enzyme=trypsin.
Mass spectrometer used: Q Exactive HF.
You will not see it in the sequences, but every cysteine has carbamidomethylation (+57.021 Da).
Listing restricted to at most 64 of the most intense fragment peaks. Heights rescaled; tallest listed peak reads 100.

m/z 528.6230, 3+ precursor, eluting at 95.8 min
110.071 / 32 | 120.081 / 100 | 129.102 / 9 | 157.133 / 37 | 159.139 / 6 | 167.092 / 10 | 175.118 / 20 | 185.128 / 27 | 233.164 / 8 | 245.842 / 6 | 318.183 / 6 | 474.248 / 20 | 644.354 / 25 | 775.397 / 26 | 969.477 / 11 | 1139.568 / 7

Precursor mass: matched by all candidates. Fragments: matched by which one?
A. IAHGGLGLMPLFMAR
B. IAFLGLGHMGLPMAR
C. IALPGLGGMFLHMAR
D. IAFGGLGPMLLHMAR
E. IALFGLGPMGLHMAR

B, that is, IAFLGLGHMGLPMAR.

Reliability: confident
Ion assignments: imm. H at 110.071, imm. F at 120.081, a2 at 157.133, y1 at 175.118, b2 at 185.128, internal FLG at 318.183, y4 at 474.248, y6 at 644.354, y7 at 775.397, y9 at 969.477, y11 at 1139.568